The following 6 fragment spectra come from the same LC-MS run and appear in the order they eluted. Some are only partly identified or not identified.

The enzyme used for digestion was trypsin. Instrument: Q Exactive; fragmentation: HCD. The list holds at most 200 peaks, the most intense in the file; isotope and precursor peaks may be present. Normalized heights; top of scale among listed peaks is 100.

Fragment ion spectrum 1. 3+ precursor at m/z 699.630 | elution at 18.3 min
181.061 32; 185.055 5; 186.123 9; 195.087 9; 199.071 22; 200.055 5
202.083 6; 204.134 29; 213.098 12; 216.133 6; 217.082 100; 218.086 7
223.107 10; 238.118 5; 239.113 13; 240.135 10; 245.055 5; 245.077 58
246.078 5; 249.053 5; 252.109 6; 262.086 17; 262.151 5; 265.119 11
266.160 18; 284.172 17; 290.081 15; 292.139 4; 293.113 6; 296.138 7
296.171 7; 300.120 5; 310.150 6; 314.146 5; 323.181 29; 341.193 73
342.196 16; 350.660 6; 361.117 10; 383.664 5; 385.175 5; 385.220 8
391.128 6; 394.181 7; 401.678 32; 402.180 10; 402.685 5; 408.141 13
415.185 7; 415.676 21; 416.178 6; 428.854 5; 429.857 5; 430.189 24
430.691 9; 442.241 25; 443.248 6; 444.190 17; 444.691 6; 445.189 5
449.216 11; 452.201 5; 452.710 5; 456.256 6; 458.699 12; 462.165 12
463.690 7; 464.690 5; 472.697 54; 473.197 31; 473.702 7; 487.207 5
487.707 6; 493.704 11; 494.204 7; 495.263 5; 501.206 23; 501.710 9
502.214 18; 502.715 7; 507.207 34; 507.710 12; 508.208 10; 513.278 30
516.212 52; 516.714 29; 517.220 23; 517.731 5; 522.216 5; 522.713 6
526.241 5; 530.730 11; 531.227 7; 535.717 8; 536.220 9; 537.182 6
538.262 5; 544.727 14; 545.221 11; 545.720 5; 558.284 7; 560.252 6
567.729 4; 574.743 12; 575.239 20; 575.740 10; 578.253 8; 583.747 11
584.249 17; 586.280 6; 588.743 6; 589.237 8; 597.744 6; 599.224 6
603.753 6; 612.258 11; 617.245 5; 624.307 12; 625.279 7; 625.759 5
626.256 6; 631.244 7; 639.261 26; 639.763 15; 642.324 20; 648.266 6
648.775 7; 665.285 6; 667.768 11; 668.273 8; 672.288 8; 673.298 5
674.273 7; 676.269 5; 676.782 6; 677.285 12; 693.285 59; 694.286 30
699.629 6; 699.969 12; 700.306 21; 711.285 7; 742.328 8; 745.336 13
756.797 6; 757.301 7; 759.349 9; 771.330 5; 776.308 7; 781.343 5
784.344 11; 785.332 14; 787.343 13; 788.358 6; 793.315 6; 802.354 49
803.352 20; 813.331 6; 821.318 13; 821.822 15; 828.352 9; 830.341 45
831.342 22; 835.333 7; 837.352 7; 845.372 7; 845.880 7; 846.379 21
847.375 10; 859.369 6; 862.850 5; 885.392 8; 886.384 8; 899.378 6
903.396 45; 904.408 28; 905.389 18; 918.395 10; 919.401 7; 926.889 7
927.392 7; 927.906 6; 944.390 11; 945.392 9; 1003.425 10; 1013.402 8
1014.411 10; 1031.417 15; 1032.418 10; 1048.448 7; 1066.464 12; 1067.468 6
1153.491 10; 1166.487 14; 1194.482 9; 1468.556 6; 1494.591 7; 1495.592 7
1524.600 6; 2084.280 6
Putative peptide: DEYERHNSYTC(cam)EATHK(cam), moderate, 75%
Peak labels: y1-H2O+ = 186.12, internal-NS = 202.08, y1+ = 204.13, a2+ = 217.08, a2+ isotope = 218.09, internal-TH = 239.11, b2+ = 245.08, b2+ isotope = 246.08, internal-HN = 252.11, internal-TC(cam) = 262.09, internal-YT = 265.12, internal-C(cam)E = 290.08, internal-ATH-H2O = 292.14, internal-EY = 293.11, internal-ATH = 310.15, y2-H2O+ = 323.18, y2+ = 341.19, y2+ isotope = 342.20, internal-C(cam)EA = 361.12, internal-TC(cam)E = 391.13, y6++ = 401.68, y6++ isotope = 402.18, y6++ 2nd isotope = 402.69, b3+ = 408.14, b6++ = 415.68, b6++ isotope = 416.18, y3+ = 442.24, y3+ isotope = 443.25, internal-YER = 449.22, y7++ = 452.20, internal-TC(cam)EA = 462.17, b7-H2O++ = 463.69, b7++ = 472.70, b7++ isotope = 473.20, b7++ 2nd isotope = 473.70, y4-H2O+ = 495.26, b8-H2O++ = 507.21, b8-H2O++ isotope = 507.71, b8-H2O++ 2nd isotope = 508.21, y4+ = 513.28, b8++ = 516.21, b8++ isotope = 516.71, b8++ 2nd isotope = 517.22, b4+ = 537.18, internal-EYER = 578.25, b9-H2O++ = 588.74, b9-NH3++ = 589.24, b9++ = 597.74, y5-H2O+ = 624.31, y10-NH3++ = 625.76, y10-NH3++ isotope = 626.26, b10-H2O++ = 639.26, b10-H2O++ isotope = 639.76, y5+ = 642.32, b10++ = 648.27, a5+ = 665.29, b5+ = 693.29, b5+ isotope = 694.29, p+++ = 699.63, p+++ isotope = 699.97, p+++ 2nd isotope = 700.31, y6-H2O+ = 784.34, y6-NH3+ = 785.33, y6+ = 802.35, y6+ isotope = 803.35, b6+ = 830.34, b6+ isotope = 831.34, y13++ = 845.37, y13++ isotope = 845.88, y7-H2O+ = 885.39, y7+ = 903.40, y14-NH3++ = 918.40, b7+ = 944.39, b7+ isotope = 945.39, a8+ = 1003.43, b8-H2O+ = 1013.40, b8-H2O+ isotope = 1014.41, b8+ = 1031.42, b8+ isotope = 1032.42, y8-H2O+ = 1048.45, y8+ = 1066.46, y8+ isotope = 1067.47, y9+ = 1153.49, a9+ = 1166.49, b9+ = 1194.48

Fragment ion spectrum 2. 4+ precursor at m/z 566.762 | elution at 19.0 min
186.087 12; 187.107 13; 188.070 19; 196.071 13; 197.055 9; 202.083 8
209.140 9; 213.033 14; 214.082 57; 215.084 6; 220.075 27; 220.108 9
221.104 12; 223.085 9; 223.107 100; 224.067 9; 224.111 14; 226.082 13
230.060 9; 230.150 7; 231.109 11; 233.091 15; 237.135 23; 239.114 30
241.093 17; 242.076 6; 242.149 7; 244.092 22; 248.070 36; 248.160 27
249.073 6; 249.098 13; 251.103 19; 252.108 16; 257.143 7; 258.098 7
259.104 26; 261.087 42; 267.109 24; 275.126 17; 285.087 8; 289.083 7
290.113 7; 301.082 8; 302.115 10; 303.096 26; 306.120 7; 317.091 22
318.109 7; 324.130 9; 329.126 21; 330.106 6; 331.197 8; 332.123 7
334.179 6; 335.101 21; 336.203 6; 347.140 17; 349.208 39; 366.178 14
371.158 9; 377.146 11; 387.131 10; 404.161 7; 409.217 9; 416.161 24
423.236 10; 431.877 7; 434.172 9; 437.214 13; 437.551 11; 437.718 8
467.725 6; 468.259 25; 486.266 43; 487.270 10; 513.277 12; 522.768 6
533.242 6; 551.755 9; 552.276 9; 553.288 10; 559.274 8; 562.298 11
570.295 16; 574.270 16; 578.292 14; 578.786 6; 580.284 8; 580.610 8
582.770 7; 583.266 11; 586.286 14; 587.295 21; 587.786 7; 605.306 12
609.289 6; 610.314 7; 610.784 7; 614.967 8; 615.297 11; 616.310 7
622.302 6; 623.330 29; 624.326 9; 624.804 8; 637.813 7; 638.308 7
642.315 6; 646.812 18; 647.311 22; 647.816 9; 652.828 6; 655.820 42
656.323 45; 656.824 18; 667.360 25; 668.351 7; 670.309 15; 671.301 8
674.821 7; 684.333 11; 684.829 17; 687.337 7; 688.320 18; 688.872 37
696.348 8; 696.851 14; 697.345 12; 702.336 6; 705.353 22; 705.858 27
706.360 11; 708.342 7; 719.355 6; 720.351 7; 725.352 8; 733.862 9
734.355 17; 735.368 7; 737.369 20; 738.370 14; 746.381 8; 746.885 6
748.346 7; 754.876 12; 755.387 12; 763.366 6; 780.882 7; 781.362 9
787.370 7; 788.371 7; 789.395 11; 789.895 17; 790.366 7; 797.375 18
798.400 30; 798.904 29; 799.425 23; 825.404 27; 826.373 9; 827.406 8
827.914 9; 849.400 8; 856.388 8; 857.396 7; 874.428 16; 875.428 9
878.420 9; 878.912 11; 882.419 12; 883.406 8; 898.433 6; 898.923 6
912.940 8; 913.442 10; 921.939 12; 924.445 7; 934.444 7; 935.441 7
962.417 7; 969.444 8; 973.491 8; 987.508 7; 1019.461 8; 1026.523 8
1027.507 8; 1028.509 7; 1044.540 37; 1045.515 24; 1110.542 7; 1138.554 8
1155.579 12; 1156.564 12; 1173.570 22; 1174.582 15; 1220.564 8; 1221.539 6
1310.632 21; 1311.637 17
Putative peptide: unassigned

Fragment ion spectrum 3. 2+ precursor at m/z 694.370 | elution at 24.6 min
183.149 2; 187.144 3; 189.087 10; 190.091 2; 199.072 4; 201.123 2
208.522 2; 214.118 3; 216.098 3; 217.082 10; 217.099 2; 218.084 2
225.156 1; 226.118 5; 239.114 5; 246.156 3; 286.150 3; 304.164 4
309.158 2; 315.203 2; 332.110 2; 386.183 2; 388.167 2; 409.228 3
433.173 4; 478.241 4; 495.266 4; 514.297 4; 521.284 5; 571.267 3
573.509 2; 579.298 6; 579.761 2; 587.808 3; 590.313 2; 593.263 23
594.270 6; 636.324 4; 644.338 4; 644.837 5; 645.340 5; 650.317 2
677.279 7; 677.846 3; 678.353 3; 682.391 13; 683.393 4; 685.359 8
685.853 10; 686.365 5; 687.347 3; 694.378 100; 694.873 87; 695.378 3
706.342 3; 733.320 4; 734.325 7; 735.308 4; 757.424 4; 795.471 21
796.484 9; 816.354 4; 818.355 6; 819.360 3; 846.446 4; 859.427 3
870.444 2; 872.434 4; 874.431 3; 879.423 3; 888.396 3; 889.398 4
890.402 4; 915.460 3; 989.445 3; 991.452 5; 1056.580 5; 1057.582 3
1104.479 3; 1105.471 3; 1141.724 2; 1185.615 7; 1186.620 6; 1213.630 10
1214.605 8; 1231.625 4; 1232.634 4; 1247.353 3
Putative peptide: VNNKDLPAPIER and a sodium ion in place of a proton (+21.982 Da), position not fixed by the fragments, high, 90%
Peak labels: b2+ = 214.12, y2-H2O+ = 286.15, y2+ = 304.16, y4+ = 514.30, y10-NH3++ = 579.30, y10++ = 587.81, b5+ = 593.26, b5+ isotope = 594.27, y11-NH3++ = 636.32, y11++ = 644.84, y11++ isotope = 645.34, a6+ = 678.35, y6+ = 682.39, y6+ isotope = 683.39, p-H2O++ = 685.36, p-NH3++ = 685.85, b6+ = 706.34, y7+ = 795.47, a8+ = 846.45, b8+ = 874.43, y8-NH3+ = 915.46, a11+ = 1185.62, a11+ isotope = 1186.62, b11+ = 1213.63

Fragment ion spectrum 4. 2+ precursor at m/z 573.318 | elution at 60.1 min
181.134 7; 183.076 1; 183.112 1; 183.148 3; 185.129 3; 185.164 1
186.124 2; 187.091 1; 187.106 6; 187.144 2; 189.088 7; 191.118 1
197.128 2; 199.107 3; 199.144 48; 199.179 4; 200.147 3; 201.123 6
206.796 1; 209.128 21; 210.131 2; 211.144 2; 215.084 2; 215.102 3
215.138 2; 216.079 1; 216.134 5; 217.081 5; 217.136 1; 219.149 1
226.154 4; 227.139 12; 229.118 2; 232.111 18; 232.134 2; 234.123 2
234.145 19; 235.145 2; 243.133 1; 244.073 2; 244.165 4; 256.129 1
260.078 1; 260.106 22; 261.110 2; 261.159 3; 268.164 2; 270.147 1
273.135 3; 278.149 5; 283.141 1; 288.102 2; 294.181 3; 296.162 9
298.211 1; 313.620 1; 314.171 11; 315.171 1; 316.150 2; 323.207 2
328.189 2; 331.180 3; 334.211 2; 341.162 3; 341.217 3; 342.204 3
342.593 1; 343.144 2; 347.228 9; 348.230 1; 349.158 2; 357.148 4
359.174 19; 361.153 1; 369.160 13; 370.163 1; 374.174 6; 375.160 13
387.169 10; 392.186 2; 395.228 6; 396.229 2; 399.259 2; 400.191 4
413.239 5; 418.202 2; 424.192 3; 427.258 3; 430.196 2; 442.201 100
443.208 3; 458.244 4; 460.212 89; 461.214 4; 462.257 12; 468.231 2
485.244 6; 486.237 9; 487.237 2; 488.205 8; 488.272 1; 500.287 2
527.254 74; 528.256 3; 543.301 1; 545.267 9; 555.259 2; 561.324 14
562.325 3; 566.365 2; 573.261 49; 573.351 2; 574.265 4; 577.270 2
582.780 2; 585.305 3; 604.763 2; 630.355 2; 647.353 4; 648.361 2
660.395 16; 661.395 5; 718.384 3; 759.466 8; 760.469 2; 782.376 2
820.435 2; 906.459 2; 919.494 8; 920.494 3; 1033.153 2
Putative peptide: (+26)-VTC(cam)VVVDISK, high, 85%
PTMs: an acetaldehyde adduct on the N-terminus and carbamidomethylation on C3 | Intensity explained: 32% | Residues the ladder does not order: V1-T2, S9-K10
Peak labels: a2+ = 199.14, a2+ isotope = 200.15, b2-H2O+ = 209.13, b2-H2O+ isotope = 210.13, y2-H2O+ = 216.13, y2-H2O+ isotope = 217.14, b2+ = 227.14, y2+ = 234.15, internal-VVV = 298.21, internal-VVD = 314.17, internal-DIS = 316.15, internal-VDI = 328.19, internal-TC(cam)V-H2O = 343.14, y3+ = 347.23, y3+ isotope = 348.23, a3+ = 359.17, internal-TC(cam)V = 361.15, b3-H2O+ = 369.16, b3-H2O+ isotope = 370.16, b3+ = 387.17, internal-VVVD = 413.24, internal-VVDI = 427.26, a4+ = 458.24, y4+ = 462.26, b4-H2O+ = 468.23, b4+ = 486.24, b4+ isotope = 487.24, y5+ = 561.32, y5+ isotope = 562.33, b5+ = 585.31, y6+ = 660.40, y6+ isotope = 661.40, y7+ = 759.47, y7+ isotope = 760.47, y8+ = 919.49, y8+ isotope = 920.49

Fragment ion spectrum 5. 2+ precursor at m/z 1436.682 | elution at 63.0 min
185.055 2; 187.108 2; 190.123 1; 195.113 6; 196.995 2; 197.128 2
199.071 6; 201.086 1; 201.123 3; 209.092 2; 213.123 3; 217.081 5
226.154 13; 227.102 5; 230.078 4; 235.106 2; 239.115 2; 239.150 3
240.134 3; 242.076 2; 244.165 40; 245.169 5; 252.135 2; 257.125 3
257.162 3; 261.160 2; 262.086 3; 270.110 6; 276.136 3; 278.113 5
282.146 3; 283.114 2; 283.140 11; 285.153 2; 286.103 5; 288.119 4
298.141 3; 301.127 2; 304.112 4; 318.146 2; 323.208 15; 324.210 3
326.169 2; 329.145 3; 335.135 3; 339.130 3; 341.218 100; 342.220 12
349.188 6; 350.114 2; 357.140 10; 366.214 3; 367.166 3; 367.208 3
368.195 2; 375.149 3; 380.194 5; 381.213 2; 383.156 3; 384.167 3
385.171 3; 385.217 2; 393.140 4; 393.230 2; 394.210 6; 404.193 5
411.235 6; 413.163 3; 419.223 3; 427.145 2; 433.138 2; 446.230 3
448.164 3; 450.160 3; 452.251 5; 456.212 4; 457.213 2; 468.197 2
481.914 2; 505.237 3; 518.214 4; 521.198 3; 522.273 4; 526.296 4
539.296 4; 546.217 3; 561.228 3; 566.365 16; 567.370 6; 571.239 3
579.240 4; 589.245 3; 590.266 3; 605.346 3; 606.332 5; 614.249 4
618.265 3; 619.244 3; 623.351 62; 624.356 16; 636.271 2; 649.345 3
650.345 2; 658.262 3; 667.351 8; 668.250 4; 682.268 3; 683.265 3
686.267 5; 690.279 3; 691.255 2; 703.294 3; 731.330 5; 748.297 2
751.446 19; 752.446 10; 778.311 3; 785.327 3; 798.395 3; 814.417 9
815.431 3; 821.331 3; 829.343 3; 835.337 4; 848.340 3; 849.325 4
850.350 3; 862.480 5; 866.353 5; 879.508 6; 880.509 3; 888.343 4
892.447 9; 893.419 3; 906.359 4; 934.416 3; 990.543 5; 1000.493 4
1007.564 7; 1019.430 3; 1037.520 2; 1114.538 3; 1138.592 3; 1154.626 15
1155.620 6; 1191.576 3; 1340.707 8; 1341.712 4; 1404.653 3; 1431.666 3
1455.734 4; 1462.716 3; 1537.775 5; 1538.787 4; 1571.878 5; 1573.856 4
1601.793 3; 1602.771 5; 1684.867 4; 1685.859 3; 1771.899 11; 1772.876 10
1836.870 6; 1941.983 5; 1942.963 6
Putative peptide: ASESVDNYGISFM(ox)N(deam)WFQQKPGQPPK, moderate, 80% / ASESVDNYGISFM(ox)NWFQQKPGQPPK with an M+1 precursor, very low, 10%
Peak labels for the first candidate: internal-SV = 187.11, internal-PP = 195.11, internal-SE-H2O = 199.07, internal-IS = 201.12, internal-SE = 217.08, y2-H2O+ = 226.15, internal-DN = 230.08, internal-SF = 235.11, y2+ = 244.17, y2+ isotope = 245.17, internal-QQ = 257.13, internal-QK = 257.16, b3-H2O+ = 270.11, internal-FQ = 276.14, internal-NY = 278.11, internal-PGQ = 283.14, internal-SES-H2O = 286.10, b3+ = 288.12, internal-SES = 304.11, y3-H2O+ = 323.21, y3-H2O+ isotope = 324.21, internal-VDN = 329.15, internal-NYG = 335.14, y3+ = 341.22, y3+ isotope = 342.22, b4-H2O+ = 357.14, b4+ = 375.15, internal-PGQP = 380.19, internal-QQK = 385.22, internal-DNY = 393.14, internal-FQQ = 404.19, internal-QKPG = 411.24, internal-DNYG = 450.16, y4-NH3+ = 452.25, b5-H2O+ = 456.21, b5-H2O+ isotope = 457.21, y5+ = 526.30, b6-H2O+ = 571.24, b6+ = 589.25, y6+ = 623.35, y6+ isotope = 624.36, b7-NH3+ = 686.27, b7+ = 703.29, y7+ = 751.45, y7+ isotope = 752.45, b8-H2O+ = 848.34, b8-NH3+ = 849.33, y8-NH3+ = 862.48, b8+ = 866.35, y8+ = 879.51, y8+ isotope = 880.51, y9-NH3+ = 990.54, y9+ = 1007.56, b10-NH3+ = 1019.43, y10+ = 1154.63, y10+ isotope = 1155.62, y11+ = 1340.71, y11+ isotope = 1341.71, y12+ = 1455.73, y13+ = 1602.77, y15-CH4SO+ = 1772.88, y15+ = 1836.87

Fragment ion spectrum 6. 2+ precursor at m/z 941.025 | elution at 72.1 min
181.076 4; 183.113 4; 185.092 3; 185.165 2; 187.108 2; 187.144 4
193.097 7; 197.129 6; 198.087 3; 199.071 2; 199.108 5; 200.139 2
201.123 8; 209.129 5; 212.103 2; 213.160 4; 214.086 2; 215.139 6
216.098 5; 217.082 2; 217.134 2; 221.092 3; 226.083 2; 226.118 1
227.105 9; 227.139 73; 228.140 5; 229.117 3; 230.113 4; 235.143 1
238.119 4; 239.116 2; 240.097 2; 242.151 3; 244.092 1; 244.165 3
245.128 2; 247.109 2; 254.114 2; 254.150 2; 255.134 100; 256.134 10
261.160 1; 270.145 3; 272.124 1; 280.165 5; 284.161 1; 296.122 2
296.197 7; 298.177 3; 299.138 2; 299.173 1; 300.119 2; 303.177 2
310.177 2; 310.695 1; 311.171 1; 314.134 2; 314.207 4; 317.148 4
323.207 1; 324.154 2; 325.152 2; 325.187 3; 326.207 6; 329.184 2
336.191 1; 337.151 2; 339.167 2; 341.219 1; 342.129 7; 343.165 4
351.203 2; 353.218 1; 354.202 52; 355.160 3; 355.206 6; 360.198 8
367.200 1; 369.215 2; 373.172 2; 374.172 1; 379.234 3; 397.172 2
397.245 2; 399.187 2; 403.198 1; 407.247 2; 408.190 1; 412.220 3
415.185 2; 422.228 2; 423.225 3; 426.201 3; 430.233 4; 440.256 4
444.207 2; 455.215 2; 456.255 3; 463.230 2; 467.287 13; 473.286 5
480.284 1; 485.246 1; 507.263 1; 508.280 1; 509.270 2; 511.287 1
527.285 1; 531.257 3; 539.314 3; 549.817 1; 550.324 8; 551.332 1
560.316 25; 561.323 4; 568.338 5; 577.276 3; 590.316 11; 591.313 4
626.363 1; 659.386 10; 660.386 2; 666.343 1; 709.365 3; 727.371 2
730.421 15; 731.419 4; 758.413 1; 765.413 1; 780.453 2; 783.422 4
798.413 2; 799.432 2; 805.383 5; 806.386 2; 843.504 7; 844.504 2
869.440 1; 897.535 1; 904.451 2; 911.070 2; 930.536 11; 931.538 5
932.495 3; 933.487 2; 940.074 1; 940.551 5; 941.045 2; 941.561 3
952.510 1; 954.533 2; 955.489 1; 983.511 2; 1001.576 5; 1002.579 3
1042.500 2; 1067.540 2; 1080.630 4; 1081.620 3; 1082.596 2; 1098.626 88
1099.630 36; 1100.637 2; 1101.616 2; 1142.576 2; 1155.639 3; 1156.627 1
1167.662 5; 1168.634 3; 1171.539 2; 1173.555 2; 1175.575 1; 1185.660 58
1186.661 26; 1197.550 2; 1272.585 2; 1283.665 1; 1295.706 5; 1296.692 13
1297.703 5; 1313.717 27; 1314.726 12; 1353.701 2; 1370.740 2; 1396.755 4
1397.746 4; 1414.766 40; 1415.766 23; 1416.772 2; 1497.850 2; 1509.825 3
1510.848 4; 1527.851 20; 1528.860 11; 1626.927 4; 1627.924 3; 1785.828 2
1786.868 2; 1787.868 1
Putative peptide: (+26)-DIVLTQSPASLAVSLGQR, high, 90%
PTMs: an acetaldehyde adduct on the N-terminus | Intensity explained: 74% | Residues the ladder does not order: D1-I2, Q17-R18
Peak labels: internal-SL-H2O = 183.11, internal-SP = 185.09, internal-IV-CO = 185.17, internal-VS = 187.11, internal-LT-CO = 187.14, internal-LT-H2O = 197.13, internal-QS-H2O = 198.09, internal-SL = 201.12, internal-TQ-H2O = 212.10, internal-IV = 213.16, internal-LT = 215.14, internal-QS = 216.10, a2+ = 227.14, a2+ isotope = 228.14, internal-TQ = 230.11, b2+ = 255.13, b2+ isotope = 256.13, internal-VLT-H2O = 296.20, internal-TQS-H2O = 299.14, internal-LGQ = 299.17, y2+ = 303.18, internal-VLT = 314.21, internal-TQS = 317.15, a3+ = 326.21, b3-H2O+ = 336.19, b3+ = 354.20, b3+ isotope = 355.21, y3+ = 360.20, internal-PASL = 369.22, internal-LTQS = 430.23, y4-NH3+ = 456.26, b4+ = 467.29, y4+ = 473.29, y11++ = 549.82, b5-H2O+ = 550.32, b5-H2O+ isotope = 551.33, y5+ = 560.32, y5+ isotope = 561.32, b5+ = 568.34, y6+ = 659.39, y6+ isotope = 660.39, y7+ = 730.42, y7+ isotope = 731.42, b7-H2O+ = 765.41, b7+ = 783.42, y8+ = 843.50, y8+ isotope = 844.50, y9+ = 930.54, y9+ isotope = 931.54, y10+ = 1001.58, y10+ isotope = 1002.58, y11+ = 1098.63, y11+ isotope = 1099.63, y11+ 2nd isotope = 1100.64, y12-NH3+ = 1168.63, y12+ = 1185.66, y12+ isotope = 1186.66, y13-H2O+ = 1295.71, y13-NH3+ = 1296.69, y13-NH3+ isotope = 1297.70, y13+ = 1313.72, y13+ isotope = 1314.73, y14-H2O+ = 1396.76, y14-NH3+ = 1397.75, y14+ = 1414.77, y14+ isotope = 1415.77, y14+ 2nd isotope = 1416.77, y15+ = 1527.85, y15+ isotope = 1528.86, y16+ = 1626.93, y16+ isotope = 1627.92